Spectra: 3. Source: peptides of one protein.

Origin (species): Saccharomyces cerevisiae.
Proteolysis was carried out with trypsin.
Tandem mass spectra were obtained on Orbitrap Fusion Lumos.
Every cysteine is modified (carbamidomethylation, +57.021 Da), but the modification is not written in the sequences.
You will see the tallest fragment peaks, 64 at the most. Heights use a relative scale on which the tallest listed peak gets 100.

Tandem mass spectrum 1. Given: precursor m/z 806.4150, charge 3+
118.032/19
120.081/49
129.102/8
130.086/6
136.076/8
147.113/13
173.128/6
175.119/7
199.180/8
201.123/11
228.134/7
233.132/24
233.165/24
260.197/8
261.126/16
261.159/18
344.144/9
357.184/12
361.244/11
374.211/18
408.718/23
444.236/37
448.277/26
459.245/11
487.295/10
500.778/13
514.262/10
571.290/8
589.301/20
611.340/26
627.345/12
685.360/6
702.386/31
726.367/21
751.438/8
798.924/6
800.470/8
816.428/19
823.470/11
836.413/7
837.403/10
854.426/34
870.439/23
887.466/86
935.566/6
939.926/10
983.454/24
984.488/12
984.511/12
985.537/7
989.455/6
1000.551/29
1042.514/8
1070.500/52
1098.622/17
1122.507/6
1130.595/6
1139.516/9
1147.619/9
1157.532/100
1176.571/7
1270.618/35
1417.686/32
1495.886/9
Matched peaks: 147.113 [y1], 260.197 [y2], 361.244 [y3], 448.277 [y4], 611.340 [y5], 726.367 [y6], 854.426 [y7], 1070.500 [y9], 1157.532 [y10], 1270.618 [y11], 1417.686 [y12], 261.126 [b2], 374.211 [b3], 589.301 [b5], 702.386 [b6], 816.428 [b7], 887.466 [b8], 1000.551 [b9], 1147.619 [b10], 129.102 [y1-H2O], 130.086 [y1-NH3], 836.413 [y7-H2O], 837.403 [y7-NH3], 1139.516 [y10-H2O], 571.290 [b5-H2O], 685.360 [b6-NH3], 823.470 [b8-CH4SO], 870.439 [b8-NH3], 1130.595 [b10-NH3], 233.132 [a2], 173.128 [int LS-CO], 201.123 [int LS], 228.134 [int NI], 233.165 [int IF-CO], 261.159 [int IF], 120.081 [imm(F)], 136.076 [imm(Y)]
Peptide: M(ox)IITNINAIFLSSEQDYSTLK, probability 0.99

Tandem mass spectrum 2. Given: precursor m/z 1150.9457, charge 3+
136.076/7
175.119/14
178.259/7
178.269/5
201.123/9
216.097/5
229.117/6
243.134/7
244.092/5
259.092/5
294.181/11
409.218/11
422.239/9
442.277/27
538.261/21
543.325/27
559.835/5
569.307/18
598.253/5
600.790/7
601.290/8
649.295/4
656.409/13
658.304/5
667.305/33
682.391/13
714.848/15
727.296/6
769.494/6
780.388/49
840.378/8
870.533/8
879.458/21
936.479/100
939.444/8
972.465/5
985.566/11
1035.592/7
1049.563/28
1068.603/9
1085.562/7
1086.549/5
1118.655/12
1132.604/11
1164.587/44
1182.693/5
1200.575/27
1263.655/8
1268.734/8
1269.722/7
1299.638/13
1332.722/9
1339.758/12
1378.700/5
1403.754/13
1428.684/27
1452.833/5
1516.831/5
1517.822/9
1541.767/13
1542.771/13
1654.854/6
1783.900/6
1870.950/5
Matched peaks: 175.119 [y1], 442.277 [y4], 543.325 [y5], 656.409 [y6], 769.494 [y7], 870.533 [y8], 985.566 [y9], 1132.604 [y10], 1332.722 [y12], 1403.754 [y13], 1516.831 [y14], 598.253 [b5], 727.296 [b6], 840.378 [b7], 939.444 [b8], 1068.603 [y10-CH4SO], 1339.758 [y13-CH4SO], 1452.833 [y14-CH4SO], 136.076 [imm(Y)], 1517.822 [y14 iso1]
Peptide: SSYM(ox)LELVNTPLTENILIASLM(ox)DTLITPAVR, probability 0.99

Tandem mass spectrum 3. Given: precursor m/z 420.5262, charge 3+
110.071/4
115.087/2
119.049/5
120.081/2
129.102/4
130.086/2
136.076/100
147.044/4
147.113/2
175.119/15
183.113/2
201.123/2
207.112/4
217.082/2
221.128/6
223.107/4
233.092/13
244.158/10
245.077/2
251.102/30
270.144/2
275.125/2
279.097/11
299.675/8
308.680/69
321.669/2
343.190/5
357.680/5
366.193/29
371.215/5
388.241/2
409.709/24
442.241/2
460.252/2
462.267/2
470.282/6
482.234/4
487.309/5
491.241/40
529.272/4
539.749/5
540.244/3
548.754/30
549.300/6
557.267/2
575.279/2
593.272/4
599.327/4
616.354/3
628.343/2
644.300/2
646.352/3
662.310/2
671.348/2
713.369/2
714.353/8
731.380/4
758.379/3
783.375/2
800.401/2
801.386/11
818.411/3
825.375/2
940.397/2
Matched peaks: 175.119 [y1], 388.241 [y3], 487.309 [y4], 244.158 [y4 2+], 616.354 [y5], 308.680 [y5 2+], 731.380 [y6], 366.193 [y6 2+], 818.411 [y7], 409.709 [y7 2+], 491.241 [y8 2+], 548.754 [y9 2+], 279.097 [b2], 371.215 [y3-NH3], 470.282 [y4-NH3], 599.327 [y5-NH3], 299.675 [y5-H2O 2+], 713.369 [y6-H2O], 714.353 [y6-NH3], 357.680 [y6-NH3 2+], 800.401 [y7-H2O], 801.386 [y7-NH3], 482.234 [y8-H2O 2+], 539.749 [y9-H2O 2+], 540.244 [y9-NH3 2+], 251.102 [a2], 217.082 [int DE-CO], 245.077 [int DE], 442.241 [int EVGR], 136.076 [imm(Y)]
Peptide: YDYSDEVGRR, probability 0.99

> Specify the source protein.
Condensin complex subunit 3 (YCG1, Q06680).

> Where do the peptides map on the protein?
YDYSDEVGRR (432-441), SSYMLELVNTPLTENILIASLMDTLITPAVR (582-612), MIITNINAIFLSSEQDYSTLK (850-870).

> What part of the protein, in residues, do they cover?
Out of 1035 residues, 62; that is 6%.